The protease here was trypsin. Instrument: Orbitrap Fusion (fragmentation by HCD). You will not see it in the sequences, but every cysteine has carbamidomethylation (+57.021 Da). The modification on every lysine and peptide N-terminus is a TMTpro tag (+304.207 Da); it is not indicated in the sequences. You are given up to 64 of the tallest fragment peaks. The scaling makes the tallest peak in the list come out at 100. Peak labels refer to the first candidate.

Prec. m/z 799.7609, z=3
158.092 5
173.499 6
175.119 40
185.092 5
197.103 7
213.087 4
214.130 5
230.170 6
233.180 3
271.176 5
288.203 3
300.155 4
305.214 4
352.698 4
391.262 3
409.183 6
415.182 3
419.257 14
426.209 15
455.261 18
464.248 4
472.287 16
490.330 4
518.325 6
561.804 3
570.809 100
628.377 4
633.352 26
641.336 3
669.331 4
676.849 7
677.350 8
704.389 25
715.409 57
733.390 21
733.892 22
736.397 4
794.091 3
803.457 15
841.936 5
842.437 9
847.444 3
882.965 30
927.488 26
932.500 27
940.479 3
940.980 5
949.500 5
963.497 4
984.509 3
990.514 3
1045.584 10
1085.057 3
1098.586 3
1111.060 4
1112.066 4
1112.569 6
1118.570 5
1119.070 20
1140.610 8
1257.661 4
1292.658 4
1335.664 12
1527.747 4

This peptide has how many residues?
Residue count: 20.

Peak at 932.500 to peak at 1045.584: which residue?
gap=113.084; residue=leucine or isoleucine (L/I); residue mass=113.084

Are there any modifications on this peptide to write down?
No, there is none to report.

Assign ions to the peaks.
175.119 y1 | 288.203 y2 | 472.287 y4 | 628.377 y6 | 715.409 y7 | 927.488 y9 | 464.248 y9²⁺ | 1140.610 y11 | 570.809 y11²⁺ | 676.849 y13²⁺ | 733.390 y14²⁺ | 847.444 y16²⁺ | 882.965 y17²⁺ | 940.479 y18²⁺ | 419.257 b1 | 518.325 b2 | 633.352 b3 | 704.389 b4 | 803.457 b5 | 932.500 b6 | 1045.584 b7 | 1257.661 b9 | 841.936 b13²⁺ | 963.497 b16²⁺ | 158.092 y1-NH3 | 271.176 y2-NH3 | 455.261 y4-NH3 | 561.804 y11-H2O²⁺ | 1335.664 y13-NH3 | 391.262 a1 | 490.330 a2 | 794.091 precursor-NH3³⁺ | 185.092 internal PS | 213.087 internal PD | 214.130 internal GR | 300.155 internal AVE | 415.182 internal DAVE | 426.209 internal PDGR | 305.214 intact tag | 677.350 y13²⁺+i | 733.892 y14²⁺+i | 842.437 b13²⁺+i | 940.980 y18²⁺+i

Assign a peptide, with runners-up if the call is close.
NVDAVEIPDGRPDSGVPSLR (confidence 0.99)

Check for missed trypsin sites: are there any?
Zero missed sites.

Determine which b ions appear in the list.
b1, b2, b3, b4, b5, b6, b7, b9, b13 and b16.

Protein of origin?
Immunity-related GTPase Q (Irgq, A0ABK0M2S5), residues 151 to 170 (not unique: other genes encoding it, 1).

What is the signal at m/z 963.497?
What appears at m/z 963.497 is b16²⁺, namely the first 16 residues (NVDAVEIPDGRPDSGV), charge 2+.